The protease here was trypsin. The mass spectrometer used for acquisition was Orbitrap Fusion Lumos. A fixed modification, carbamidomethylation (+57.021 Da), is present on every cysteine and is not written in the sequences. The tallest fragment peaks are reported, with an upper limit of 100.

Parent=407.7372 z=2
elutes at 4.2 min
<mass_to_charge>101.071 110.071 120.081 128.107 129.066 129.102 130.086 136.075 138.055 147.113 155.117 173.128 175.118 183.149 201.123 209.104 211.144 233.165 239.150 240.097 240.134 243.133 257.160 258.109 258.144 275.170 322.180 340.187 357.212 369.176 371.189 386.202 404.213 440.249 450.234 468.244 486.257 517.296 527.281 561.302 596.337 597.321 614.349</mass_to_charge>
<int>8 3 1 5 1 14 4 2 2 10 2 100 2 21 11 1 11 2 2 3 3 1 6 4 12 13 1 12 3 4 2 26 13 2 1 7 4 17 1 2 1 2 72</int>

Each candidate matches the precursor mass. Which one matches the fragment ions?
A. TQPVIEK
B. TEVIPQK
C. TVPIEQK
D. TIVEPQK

Option C.

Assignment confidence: confident, 99%
Fragment assignments: a2 = 173.13; y5 = 614.35; y3-H2O = 386.20; int. PI-CO = 183.15; y4 = 517.30; y1-H2O = 129.10; y2 = 275.17; y3 = 404.21; y2-NH3 = 258.14; int. PIE = 340.19; b2 = 201.12; int. PI = 211.14; y1 = 147.11; Imm-Q = 101.07; int. PIEQ = 468.24; y2-H2O = 257.16; y1-NH3 = 130.09; int. EQ = 258.11; y6²⁺ = 357.21; int. EQ-H2O = 240.10; y5-NH3 = 597.32; int. IEQ = 371.19; y5-H2O = 596.34; int. IE = 243.13